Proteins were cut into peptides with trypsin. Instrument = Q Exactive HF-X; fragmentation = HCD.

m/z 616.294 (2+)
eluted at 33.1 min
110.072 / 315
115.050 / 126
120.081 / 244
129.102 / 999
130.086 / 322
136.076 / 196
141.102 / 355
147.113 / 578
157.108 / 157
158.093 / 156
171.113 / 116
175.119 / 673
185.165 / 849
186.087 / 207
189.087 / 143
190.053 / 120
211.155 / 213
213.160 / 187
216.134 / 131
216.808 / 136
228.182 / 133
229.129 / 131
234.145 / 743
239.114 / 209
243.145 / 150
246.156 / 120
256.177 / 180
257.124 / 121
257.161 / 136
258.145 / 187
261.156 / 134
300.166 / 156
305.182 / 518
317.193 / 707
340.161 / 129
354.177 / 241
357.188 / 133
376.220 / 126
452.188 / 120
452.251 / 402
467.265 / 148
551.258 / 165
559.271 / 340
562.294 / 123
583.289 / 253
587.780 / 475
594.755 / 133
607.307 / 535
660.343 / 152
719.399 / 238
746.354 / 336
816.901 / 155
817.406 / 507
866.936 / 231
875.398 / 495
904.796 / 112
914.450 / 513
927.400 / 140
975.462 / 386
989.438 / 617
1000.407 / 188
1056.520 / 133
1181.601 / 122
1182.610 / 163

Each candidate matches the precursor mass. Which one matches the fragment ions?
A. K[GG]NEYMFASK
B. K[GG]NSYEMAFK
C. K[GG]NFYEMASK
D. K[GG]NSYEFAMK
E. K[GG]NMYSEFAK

A
For the b and y ions, the match counts are 10 for A, 4 for B, 7 for C, 4 for D and 4 for E.

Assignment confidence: confident, 99%
Fragment ions: 120.081: imm(F); 129.102: y1-H2O; 130.086: y1-NH3; 136.076: imm(Y); 147.113: y1; 216.134: y2-H2O; 234.145: y2; 305.182: y3; 340.161: b2-NH3; 357.188: b2; 452.251: y4; 583.289: y5; 746.354: y6; 875.398: y7; 927.400: b6; 989.438: y8